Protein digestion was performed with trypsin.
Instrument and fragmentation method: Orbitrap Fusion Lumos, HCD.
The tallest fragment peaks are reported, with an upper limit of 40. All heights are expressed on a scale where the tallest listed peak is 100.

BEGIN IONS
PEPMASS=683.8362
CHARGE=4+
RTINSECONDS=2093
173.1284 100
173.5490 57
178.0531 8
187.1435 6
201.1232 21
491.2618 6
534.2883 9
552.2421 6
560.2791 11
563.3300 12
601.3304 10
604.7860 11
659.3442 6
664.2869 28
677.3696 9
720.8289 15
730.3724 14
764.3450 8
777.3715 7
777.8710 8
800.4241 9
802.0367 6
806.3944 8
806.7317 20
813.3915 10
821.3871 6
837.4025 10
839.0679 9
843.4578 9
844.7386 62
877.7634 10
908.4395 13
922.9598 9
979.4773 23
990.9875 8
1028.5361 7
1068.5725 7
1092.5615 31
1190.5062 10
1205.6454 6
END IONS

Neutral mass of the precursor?
2731.316 Da [(m/z − 1.00728) × 4].

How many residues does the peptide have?
The peptide is 24 residues long.

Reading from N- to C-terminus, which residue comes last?
K = lysine.

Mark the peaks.
563.3300 = y4, 677.3696 = y5 +N, 837.4025 = y6 +C[+57.0215], 908.4395 = y7 +A, 979.4773 = y8 +A, 1092.5615 = y9 +I, 1205.6454 = y10 +I, 800.4241 = y14 2+, 990.9875 = y17 2+ +HED, 806.3944 = y21 3+, 844.7386 = y22 3+ +D, 877.7634 = y23 3+ +V, 201.1232 = b2 +TV, 764.3450 = b14 2+, 173.1284 = a2, 806.7317 = y21 3+ isotope

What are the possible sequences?
TVDGEHLHEDSGLHIIAAC[+57.0215]NPYRK - 99%